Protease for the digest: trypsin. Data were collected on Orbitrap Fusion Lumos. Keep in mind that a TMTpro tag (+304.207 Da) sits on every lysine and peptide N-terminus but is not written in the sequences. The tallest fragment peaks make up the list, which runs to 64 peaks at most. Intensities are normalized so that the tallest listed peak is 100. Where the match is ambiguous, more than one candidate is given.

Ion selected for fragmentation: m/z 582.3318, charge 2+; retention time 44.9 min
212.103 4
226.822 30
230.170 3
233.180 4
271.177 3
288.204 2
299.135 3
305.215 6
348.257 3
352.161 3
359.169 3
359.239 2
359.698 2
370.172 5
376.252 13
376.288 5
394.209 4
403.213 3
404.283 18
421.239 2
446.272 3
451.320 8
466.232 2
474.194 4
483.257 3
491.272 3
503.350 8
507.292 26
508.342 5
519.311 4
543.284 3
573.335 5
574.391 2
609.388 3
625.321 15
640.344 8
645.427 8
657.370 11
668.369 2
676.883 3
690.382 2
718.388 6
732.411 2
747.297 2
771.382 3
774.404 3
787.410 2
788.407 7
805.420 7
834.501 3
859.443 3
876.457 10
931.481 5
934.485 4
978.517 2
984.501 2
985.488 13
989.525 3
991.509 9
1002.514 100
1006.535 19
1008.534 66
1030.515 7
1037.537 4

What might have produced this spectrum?
AMPNSALR
Estimated confidence: confident, 99%

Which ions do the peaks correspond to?
y2 = 288.204 | y3 = 359.239 | y4 = 446.272 | y6 = 657.370 | y7 = 788.407 | b1 = 376.252 | b2 = 507.292 | b4 = 718.388 | b5 = 805.420 | b6 = 876.457 | y2-NH3 = 271.177 | y5-NH3 = 543.284 | y6-NH3 = 640.344 | y7-NH3 = 771.382 | b5-H2O = 787.410 | a1 = 348.257 | internal PNS = 299.135 | internal PNSA = 370.172 | internal PNSAL = 483.257 | tag ion = 305.215

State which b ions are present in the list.
b1, b2, b4, b5 and b6.

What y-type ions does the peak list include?
y2, y3, y4, y6 and y7.